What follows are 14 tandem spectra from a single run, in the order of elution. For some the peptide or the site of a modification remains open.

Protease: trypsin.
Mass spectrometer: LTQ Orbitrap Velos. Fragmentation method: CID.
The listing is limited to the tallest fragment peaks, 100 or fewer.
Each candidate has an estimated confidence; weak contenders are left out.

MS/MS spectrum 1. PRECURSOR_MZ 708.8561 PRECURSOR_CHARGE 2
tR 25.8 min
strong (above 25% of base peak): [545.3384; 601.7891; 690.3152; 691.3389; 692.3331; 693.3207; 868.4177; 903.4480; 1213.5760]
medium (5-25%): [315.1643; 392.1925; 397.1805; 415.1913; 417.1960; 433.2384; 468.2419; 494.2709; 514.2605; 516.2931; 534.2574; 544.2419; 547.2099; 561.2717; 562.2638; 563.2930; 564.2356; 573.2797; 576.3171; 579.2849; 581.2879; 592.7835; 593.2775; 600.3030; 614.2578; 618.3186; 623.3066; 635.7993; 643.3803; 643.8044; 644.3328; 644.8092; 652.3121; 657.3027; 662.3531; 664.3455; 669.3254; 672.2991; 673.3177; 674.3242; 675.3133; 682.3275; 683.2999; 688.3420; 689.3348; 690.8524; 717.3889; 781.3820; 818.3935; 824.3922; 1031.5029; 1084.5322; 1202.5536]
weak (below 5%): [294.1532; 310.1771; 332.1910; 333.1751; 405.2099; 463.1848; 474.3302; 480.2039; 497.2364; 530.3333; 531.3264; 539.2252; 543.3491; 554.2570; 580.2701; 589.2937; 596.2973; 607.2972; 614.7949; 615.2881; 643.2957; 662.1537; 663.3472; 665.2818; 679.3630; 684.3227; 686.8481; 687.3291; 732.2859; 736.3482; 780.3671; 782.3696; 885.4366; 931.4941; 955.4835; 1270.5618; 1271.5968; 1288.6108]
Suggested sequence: LTGNQGEVREEGK
P(correct): 99%
Calculated monoisotopic mass: 1415.7005 Da | Matched intensity: 27% | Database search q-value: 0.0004
Assignments: 315.1643 y3-H2O | 333.1751 y3 | 397.1805 internal REE-H2O | 415.1913 internal REE | 497.2364 b5-NH3 | 514.2605 b5 | 534.2574 b10-NH3(2+) | 554.2570 b6-NH3 | 573.2797 y10(2+) | 592.7835 y11-H2O(2+) | 593.2775 y11-NH3(2+) | 600.3030 y5-H2O | 601.7891 y11(2+) | 607.2972 b11(2+) | 618.3186 y5 | 635.7993 b12(2+) | 643.8044 y12-NH3(2+) | 652.3121 y12(2+) | 683.2999 b7-NH3 | 717.3889 y6 | 781.3820 b8-H2O | 782.3696 b8-NH3 | 885.4366 y8-H2O | 903.4480 y8 | 955.4835 b9 | 1031.5029 y9 | 1084.5322 b10 | 1202.5536 y11 | 1213.5760 b11

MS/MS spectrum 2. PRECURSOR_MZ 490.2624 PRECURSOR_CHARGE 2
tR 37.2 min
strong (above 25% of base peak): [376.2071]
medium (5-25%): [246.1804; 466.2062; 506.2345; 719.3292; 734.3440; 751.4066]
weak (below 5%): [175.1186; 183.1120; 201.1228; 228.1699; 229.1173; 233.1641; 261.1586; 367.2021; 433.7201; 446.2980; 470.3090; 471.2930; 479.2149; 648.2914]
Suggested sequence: LDPGHVDVK
P(correct): 90%
Calculated monoisotopic mass: 978.5134 Da | Matched intensity: 78% | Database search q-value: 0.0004
Assignments: 201.1228 a2 | 228.1699 y2-H2O | 229.1173 b2 | 246.1804 y2 | 367.2021 y7-H2O(2+) | 376.2071 y7(2+) | 433.7201 y8(2+) | 506.2345 internal PGHVD | 734.3440 b7 | 751.4066 y7

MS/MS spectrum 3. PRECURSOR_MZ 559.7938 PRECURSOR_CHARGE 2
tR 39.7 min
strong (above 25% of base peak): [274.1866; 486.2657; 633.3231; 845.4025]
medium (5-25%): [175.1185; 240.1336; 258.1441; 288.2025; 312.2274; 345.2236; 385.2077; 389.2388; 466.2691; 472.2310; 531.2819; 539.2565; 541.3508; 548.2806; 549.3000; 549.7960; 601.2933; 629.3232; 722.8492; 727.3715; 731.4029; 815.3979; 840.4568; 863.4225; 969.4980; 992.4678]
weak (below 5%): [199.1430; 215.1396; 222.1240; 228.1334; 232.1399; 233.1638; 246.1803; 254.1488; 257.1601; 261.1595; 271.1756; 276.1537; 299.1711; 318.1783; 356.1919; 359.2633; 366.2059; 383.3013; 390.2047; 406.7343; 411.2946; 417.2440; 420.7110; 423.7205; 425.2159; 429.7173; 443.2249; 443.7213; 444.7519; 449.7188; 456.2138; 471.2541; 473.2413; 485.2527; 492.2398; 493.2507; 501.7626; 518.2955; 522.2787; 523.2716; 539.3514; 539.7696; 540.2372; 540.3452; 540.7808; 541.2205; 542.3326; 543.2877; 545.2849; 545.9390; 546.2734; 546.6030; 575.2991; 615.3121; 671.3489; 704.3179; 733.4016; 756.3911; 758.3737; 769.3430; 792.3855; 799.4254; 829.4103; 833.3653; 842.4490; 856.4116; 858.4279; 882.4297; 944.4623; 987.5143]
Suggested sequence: FLEKDPDVR
P(correct): 98%
Calculated monoisotopic mass: 1117.5768 Da | Matched intensity: 45% | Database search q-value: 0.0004
Assignments: 175.1185 y1 | 233.1638 a2 | 240.1336 internal EK-H2O | 257.1601 y2-NH3 | 258.1441 internal EK | 261.1595 b2 | 274.1866 y2 | 356.1919 y6-H2O(2+) | 390.2047 b3 | 420.7110 y7-H2O(2+) | 429.7173 y7(2+) | 486.2657 y4 | 518.2955 b4 | 601.2933 y5 | 615.3121 b5-H2O | 633.3231 b5 | 845.4025 b7 | 858.4279 y7 | 944.4623 b8

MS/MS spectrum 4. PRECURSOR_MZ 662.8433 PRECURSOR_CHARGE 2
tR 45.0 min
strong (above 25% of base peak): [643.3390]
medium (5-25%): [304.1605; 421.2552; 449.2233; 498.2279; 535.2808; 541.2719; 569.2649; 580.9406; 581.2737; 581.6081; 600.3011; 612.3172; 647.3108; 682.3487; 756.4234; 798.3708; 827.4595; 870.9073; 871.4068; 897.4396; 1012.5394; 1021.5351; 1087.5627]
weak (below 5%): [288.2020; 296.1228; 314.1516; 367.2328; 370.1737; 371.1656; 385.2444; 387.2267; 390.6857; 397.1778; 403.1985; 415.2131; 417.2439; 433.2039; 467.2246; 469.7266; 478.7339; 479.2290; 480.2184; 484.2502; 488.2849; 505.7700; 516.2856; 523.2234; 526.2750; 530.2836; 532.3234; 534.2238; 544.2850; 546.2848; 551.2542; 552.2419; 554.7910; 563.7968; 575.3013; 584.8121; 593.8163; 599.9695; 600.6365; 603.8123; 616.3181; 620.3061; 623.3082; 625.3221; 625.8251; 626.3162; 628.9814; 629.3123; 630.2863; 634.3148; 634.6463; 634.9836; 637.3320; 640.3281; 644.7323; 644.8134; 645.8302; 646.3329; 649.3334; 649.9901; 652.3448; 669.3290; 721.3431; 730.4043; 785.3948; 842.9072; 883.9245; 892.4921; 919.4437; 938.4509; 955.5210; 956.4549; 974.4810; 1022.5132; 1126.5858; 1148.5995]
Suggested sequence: TPNGQAIPIEER
P(correct): 99%
Calculated monoisotopic mass: 1323.6783 Da | Matched intensity: 47% | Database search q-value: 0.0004
Assignments: 296.1228 b3-NH3 | 304.1605 y2 | 370.1737 b4 | 371.1656 internal NGQA | 433.2039 y3 | 480.2184 b5-H2O | 498.2279 b5 | 541.2719 a6 | 546.2848 y4 | 551.2542 b6-H2O | 552.2419 b6-NH3 | 554.7910 y10-H2O(2+) | 563.7968 y10(2+) | 569.2649 b6 | 603.8123 y11-NH3(2+) | 612.3172 y11(2+) | 625.3221 y5-H2O | 626.3162 y5-NH3 | 643.3390 y5 | 682.3487 b7 | 756.4234 y6 | 827.4595 y7 | 892.4921 b9 | 955.5210 y8 | 1012.5394 y9 | 1021.5351 b10 | 1126.5858 y10

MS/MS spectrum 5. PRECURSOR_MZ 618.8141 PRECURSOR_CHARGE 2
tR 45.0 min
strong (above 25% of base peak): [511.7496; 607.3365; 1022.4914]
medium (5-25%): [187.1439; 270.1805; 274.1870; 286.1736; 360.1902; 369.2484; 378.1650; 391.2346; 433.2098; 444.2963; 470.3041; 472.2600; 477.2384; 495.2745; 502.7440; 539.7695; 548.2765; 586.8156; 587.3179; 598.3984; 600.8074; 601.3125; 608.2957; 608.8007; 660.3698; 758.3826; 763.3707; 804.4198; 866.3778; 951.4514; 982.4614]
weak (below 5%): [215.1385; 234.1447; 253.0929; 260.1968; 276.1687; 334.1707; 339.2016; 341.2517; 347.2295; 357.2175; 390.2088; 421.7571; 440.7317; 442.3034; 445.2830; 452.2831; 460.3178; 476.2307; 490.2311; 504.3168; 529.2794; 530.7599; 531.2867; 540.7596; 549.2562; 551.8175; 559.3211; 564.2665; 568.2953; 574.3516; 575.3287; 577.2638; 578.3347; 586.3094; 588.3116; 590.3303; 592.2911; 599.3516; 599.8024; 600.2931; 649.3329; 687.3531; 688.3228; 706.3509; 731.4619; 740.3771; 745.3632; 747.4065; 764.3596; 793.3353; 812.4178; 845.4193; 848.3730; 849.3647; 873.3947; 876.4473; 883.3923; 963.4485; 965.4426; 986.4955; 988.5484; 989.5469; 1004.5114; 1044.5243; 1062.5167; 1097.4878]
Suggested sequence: TIAM[Oxidation]GSTDGLVR
P(correct): 99%
Calculated monoisotopic mass: 1235.6180 Da | Matched intensity: 38% | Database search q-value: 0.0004
Assignments: 187.1439 a2 | 215.1385 b2 | 270.1805 internal GLV | 274.1870 y2 | 286.1736 b3 | 433.2098 b4 | 444.2963 y4 | 476.2307 y9(2+) | 490.2311 b5 | 502.7440 y10-H2O(2+) | 511.7496 y10(2+) | 559.3211 y5 | 568.2953 y11(2+) | 577.2638 b6 | 586.8156 precursor-CH4SO(2+) | 587.3179 precursor-CH4SO(2+) M+1 | 660.3698 y6 | 747.4065 y7 | 793.3353 b8 | 804.4198 y8 | 951.4514 y9 | 963.4485 b10 | 1022.4914 y10 | 1062.5167 b11

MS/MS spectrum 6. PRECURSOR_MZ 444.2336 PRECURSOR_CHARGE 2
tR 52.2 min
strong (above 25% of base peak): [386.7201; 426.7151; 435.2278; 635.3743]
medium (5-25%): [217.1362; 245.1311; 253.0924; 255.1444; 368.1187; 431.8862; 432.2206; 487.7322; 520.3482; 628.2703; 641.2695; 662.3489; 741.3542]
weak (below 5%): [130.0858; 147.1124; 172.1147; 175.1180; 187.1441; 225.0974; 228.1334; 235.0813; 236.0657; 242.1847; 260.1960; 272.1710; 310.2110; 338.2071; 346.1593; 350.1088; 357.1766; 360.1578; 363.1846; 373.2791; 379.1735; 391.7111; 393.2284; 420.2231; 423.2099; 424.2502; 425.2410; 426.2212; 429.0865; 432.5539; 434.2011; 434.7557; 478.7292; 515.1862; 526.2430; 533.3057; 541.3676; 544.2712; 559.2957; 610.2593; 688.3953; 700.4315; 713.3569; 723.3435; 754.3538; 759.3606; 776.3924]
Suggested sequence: DHDFLLK
P(correct): 99%
Calculated monoisotopic mass: 886.4549 Da | Matched intensity: 59% | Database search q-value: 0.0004
Assignments: 130.0858 y1-NH3 | 147.1124 y1 | 225.0974 a2 | 235.0813 b2-H2O | 242.1847 y2-H2O | 253.0924 b2 | 260.1960 y2 | 350.1088 b3-H2O | 368.1187 b3 | 373.2791 y3 | 386.7201 y6(2+) | 435.2278 precursor-H2O(2+) | 515.1862 b4 | 520.3482 y4 | 610.2593 b5-H2O | 628.2703 b5 | 635.3743 y5 | 713.3569 a6 | 723.3435 b6-H2O | 741.3542 b6

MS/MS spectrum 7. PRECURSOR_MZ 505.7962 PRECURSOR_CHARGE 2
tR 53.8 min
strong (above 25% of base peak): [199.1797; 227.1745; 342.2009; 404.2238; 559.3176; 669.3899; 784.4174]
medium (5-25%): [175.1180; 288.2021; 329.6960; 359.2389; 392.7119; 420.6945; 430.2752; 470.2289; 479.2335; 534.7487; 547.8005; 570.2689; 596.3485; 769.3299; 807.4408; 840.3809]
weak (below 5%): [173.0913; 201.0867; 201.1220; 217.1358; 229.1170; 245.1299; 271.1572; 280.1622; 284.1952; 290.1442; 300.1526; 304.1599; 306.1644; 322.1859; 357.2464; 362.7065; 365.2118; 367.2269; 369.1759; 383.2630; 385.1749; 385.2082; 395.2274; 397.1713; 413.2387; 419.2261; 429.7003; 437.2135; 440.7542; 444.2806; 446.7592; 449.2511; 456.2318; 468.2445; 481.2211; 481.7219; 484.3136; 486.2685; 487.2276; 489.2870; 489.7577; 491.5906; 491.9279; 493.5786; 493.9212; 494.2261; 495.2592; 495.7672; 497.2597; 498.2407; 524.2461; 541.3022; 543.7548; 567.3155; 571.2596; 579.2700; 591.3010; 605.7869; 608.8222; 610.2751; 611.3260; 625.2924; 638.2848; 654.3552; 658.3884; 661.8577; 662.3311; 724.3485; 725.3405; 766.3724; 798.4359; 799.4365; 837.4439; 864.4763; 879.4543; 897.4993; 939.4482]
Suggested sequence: LLDPQSPLK
P(correct): 98%
Calculated monoisotopic mass: 1009.5808 Da | Matched intensity: 43% | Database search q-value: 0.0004
Assignments: 199.1797 a2 | 201.1220 internal LD-CO | 227.1745 b2 | 229.1170 internal LD | 342.2009 b3 | 357.2464 y3 | 392.7119 y7(2+) | 444.2806 y4 | 449.2511 y8(2+) | 567.3155 b5 | 669.3899 y6 | 784.4174 y7 | 864.4763 b8 | 897.4993 y8

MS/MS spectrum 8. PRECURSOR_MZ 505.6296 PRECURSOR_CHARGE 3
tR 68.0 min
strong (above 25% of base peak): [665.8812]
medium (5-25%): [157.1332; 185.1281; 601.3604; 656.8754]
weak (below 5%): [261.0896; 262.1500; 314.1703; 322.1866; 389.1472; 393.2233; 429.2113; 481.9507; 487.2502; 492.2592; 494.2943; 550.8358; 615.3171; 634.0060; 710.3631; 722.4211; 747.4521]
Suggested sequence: ALETLTLDRELLK
P(correct): 45%
Alternatives: ALETLTLDREILK [45%]
I/L variants: identical fragment masses.
Assignments (top candidate): 157.1332 a2 | 185.1281 b2 | 314.1703 b3 | 481.9507 y12(3+) | 494.2943 y8(2+) | 550.8358 y9(2+) | 601.3604 y10(2+) | 656.8754 y11-H2O(2+) | 665.8812 y11(2+) | 722.4211 y12(2+)

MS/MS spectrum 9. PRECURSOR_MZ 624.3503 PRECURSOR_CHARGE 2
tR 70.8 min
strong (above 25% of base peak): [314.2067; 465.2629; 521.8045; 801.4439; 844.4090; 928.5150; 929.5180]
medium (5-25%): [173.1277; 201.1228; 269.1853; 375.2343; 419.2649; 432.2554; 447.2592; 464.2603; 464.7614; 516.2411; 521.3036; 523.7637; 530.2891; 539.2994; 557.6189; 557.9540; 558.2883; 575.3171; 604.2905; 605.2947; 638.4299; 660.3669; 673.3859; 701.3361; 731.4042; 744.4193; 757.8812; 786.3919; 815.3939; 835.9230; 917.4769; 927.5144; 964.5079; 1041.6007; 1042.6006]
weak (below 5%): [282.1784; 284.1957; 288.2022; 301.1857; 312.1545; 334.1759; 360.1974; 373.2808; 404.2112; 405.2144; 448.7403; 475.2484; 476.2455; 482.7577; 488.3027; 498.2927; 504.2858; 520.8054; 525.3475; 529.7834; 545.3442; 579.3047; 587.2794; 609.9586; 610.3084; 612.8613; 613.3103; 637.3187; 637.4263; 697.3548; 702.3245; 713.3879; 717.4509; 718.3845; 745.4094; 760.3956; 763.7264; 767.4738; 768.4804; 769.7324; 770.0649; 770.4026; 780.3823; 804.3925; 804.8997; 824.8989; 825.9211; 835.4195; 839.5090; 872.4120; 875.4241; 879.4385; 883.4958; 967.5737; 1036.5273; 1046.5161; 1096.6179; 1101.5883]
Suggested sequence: LGLYGAGQDLLK
P(correct): 45%
Alternatives: IGLYGAGQDLLK [45%]
I/L variants: identical fragment masses.
Assignments (top candidate): 284.1957 b3 | 373.2808 y3 | 419.2649 a4 | 447.2592 b4 | 482.7577 y9(2+) | 488.3027 y4 | 530.2891 y10-H2O(2+) | 539.2994 y10(2+) | 575.3171 b6 | 673.3859 y6 | 744.4193 y7 | 760.3956 b8 | 801.4439 y8 | 875.4241 b9 | 964.5079 y9 | 1101.5883 b11

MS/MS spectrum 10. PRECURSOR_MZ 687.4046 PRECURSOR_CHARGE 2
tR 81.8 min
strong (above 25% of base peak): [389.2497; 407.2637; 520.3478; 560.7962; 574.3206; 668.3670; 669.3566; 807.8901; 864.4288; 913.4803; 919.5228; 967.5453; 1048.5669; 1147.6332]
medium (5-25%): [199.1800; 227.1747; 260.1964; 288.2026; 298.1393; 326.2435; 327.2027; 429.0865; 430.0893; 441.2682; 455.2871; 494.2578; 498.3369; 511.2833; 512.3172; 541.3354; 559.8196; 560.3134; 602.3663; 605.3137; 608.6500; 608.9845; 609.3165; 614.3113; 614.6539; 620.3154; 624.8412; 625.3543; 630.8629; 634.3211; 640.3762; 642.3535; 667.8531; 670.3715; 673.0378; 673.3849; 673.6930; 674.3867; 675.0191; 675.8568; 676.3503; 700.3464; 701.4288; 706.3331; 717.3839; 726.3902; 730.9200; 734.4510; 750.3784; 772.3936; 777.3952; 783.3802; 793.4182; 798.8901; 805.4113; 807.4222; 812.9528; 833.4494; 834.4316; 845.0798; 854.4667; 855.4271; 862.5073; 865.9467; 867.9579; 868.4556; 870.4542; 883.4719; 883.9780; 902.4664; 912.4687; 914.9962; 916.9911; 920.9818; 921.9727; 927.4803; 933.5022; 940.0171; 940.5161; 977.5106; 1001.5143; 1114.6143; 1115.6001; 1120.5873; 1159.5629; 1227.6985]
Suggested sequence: LLVEGQDVIFLK
P(correct): 99%
Calculated monoisotopic mass: 1372.7966 Da | Matched intensity: 36% | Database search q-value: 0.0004
Assignments: 199.1800 a2 | 227.1747 b2 | 260.1964 y2 | 326.2435 b3 | 407.2637 y3 | 455.2871 b4 | 520.3478 y4 | 574.3206 y10(2+) | 630.8629 y11(2+) | 734.4510 y6 | 854.4667 b8 | 862.5073 y7 | 919.5228 y8 | 967.5453 b9 | 1048.5669 y9 | 1114.6143 b10 | 1147.6332 y10 | 1227.6985 b11

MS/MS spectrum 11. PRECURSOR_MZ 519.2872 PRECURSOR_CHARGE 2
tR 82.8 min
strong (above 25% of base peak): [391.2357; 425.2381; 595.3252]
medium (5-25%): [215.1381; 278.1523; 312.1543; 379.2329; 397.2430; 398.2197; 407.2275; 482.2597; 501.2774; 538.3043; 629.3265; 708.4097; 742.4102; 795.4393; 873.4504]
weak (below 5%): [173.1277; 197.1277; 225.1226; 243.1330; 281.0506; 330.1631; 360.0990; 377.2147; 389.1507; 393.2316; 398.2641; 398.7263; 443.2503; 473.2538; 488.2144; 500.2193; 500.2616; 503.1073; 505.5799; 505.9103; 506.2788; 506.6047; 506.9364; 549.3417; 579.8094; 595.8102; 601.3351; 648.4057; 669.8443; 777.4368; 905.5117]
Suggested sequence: ELSIGFLMK
P(correct): 99%
Calculated monoisotopic mass: 1036.5627 Da | Matched intensity: 74% | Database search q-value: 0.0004
Assignments: 215.1381 a2 | 225.1226 b2-H2O | 243.1330 b2 | 278.1523 y2 | 312.1543 b3-H2O | 330.1631 b3 | 391.2357 y3 | 398.2197 y7(2+) | 425.2381 b4-H2O | 443.2503 b4 | 482.2597 b5-H2O | 538.3043 y4 | 595.3252 y5 | 629.3265 b6-H2O | 708.4097 y6 | 742.4102 b7-H2O | 777.4368 y7-H2O | 795.4393 y7 | 873.4504 b8-H2O

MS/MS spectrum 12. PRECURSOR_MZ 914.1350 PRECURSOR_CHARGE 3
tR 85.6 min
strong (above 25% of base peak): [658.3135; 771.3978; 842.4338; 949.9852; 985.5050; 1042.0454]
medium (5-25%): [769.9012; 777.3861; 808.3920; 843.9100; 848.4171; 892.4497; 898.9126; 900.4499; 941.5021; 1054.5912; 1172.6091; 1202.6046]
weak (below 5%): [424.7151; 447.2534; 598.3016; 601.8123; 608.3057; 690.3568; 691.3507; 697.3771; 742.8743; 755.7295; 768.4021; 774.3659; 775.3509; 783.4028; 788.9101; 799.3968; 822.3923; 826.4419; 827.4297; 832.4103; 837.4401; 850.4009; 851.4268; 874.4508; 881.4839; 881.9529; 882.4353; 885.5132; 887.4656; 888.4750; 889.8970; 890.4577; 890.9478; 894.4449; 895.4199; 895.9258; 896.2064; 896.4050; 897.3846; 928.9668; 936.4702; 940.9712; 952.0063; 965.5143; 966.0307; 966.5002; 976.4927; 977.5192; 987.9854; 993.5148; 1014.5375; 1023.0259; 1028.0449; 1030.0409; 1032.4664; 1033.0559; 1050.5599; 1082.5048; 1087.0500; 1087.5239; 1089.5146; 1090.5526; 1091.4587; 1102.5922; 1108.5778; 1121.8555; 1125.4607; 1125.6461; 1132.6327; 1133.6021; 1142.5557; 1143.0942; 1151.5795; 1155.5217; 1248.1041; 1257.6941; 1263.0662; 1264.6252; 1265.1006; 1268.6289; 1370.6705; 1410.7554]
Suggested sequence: LSDPDYREILPGQMALVALPEGEAR
P(correct): 90%
Calculated monoisotopic mass: 2739.3902 Da | Matched intensity: 68% | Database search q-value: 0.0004
Assignments: 598.3016 internal PGQMAL | 658.3135 y6 | 742.8743 b13(2+) | 769.9012 y15(2+) | 771.3978 y7 | 808.3920 b14(2+) | 826.4419 y16(2+) | 842.4338 y8 | 843.9100 b15(2+) | 900.4499 b16(2+) | 940.9712 b17-H2O(2+) | 941.5021 y9 | 949.9852 b17(2+) | 976.4927 b18-H2O(2+) | 985.5050 b18(2+) | 1042.0454 b19(2+) | 1054.5912 y10 | 1089.5146 b9 | 1202.6046 b10

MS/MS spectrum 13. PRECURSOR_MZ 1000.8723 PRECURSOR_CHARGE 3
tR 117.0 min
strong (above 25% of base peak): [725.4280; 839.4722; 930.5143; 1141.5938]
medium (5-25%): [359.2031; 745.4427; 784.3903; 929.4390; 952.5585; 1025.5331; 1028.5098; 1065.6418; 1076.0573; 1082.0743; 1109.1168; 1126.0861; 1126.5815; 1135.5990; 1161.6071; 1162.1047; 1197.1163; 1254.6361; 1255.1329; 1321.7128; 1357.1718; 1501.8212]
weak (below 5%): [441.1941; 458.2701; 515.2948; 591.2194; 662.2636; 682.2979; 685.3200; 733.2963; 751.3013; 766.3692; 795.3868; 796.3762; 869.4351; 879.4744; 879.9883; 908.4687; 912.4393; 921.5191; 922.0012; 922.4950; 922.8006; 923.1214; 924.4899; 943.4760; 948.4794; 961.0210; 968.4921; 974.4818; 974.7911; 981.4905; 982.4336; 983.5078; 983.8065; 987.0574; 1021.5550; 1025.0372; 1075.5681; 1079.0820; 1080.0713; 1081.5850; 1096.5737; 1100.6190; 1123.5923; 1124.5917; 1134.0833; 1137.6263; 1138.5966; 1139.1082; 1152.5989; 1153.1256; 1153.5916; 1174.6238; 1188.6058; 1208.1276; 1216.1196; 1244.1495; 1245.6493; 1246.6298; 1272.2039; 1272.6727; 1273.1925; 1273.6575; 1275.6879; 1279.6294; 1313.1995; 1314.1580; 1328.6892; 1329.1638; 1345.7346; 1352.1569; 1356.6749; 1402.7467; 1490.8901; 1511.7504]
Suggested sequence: IVPVEDMPFLPDGTPVDIILNPLGVPSR
P(correct): 90%
Calculated monoisotopic mass: 2999.6042 Da | Matched intensity: 55% | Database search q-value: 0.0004
Assignments: 359.2031 y3 | 441.1941 internal PVED | 458.2701 y4 | 515.2948 y5 | 725.4280 y7 | 745.4427 y14(2+) | 784.3903 b7 | 839.4722 y8 | 922.0012 y18-NH3(2+) | 922.4950 y18-NH3(2+) M+1 | 930.5143 y18(2+) | 952.5585 y9 | 987.0574 y19(2+) | 1028.5098 b9 | 1065.6418 y10 | 1109.1168 y21(2+) | 1123.5923 b10-H2O | 1124.5917 b10-H2O M+1 | 1141.5938 b10 | 1511.7504 b14

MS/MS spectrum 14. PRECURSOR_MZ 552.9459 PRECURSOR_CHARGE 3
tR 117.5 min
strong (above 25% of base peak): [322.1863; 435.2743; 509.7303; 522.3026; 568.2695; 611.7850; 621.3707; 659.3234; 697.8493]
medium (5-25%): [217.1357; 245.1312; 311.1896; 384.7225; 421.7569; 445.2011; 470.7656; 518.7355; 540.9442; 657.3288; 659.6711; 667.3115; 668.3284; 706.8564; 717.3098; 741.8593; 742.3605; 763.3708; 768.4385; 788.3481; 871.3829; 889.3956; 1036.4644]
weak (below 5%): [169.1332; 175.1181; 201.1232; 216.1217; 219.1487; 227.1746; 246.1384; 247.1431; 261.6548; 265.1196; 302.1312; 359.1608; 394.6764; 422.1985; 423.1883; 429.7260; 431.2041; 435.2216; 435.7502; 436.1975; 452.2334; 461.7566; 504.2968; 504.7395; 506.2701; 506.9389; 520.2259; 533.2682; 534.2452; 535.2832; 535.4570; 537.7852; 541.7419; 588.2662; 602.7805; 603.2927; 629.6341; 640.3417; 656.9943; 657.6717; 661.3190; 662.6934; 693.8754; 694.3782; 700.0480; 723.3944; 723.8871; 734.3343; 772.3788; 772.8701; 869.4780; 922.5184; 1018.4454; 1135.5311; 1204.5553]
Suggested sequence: IMDDLEATFVSLFR
P(correct): 99%
Calculated monoisotopic mass: 1655.8229 Da | Matched intensity: 52% | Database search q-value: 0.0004
Assignments: 175.1181 y1 | 201.1232 internal SL | 217.1357 a2 | 219.1487 internal FV-CO | 245.1312 b2 | 247.1431 internal FV | 261.6548 y4(2+) | 302.1312 internal EAT | 311.1896 y5(2+) | 322.1863 y2 | 384.7225 y6(2+) | 435.2216 internal TFVS | 435.2743 y3 | 461.7566 y8-H2O(2+) | 470.7656 y8(2+) | 504.2968 y4-H2O | 522.3026 y4 | 535.2832 y9(2+) | 588.2662 b5 | 621.3707 y5 | 640.3417 y11-H2O(2+) | 697.8493 y12-H2O(2+) | 706.8564 y12(2+) | 717.3098 b6 | 763.3708 y13-H2O(2+) | 768.4385 y6 | 772.3788 y13(2+) | 788.3481 b7 | 869.4780 y7 | 871.3829 b8-H2O | 889.3956 b8 | 922.5184 y8-H2O | 1018.4454 b9-H2O | 1036.4644 b9 | 1135.5311 b10 | 1204.5553 b11-H2O